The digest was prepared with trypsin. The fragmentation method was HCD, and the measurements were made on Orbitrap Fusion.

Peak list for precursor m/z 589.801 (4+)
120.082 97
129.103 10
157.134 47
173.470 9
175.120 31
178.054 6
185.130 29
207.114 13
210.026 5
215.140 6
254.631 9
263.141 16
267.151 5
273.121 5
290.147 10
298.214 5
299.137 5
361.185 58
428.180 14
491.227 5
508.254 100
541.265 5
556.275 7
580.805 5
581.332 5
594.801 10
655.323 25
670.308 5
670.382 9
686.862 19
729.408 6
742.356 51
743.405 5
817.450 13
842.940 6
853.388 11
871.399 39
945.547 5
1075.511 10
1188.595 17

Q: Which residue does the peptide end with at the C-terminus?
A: Arginine (R)

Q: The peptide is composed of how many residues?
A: It contains 20 residues.

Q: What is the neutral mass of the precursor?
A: With 1.00728 as the proton mass, (m/z − 1.00728) × 4 = 2355.175 Da.

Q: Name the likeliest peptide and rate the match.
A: AIIDKEFKPSNEIESFFADR
P(correct): 99%

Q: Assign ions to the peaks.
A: {"508.25": "y4", "120.08": "Imm-F", "361.19": "y3", "742.36": "y6", "157.13": "a2", "871.40": "y7", "175.12": "y1", "185.13": "b2", "655.32": "y5", "686.86": "b12++", "428.18": "internal PSNE", "817.45": "b7", "853.39": "y7-H2O", "290.15": "y2", "670.38": "b6", "254.63": "y4++", "273.12": "y2-NH3", "945.55": "b8", "298.21": "b3", "743.41": "b13++", "491.23": "y4-NH3", "670.31": "internal PSNEIE", "299.14": "internal PSN", "541.27": "internal PSNEI"}

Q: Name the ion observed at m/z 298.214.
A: Ion b3 is the peak at m/z 298.214: the first 3 residues (AII), charge 1+.

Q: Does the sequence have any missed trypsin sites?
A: Cleavage was missed after K5, for a total of 1.

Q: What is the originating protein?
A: Uncharacterized protein (KSMBR1_3706, A0A2C9CJT6, Kuenenia stuttgartiensis), residues 81 to 100; it is shared, with other genes numbering 1.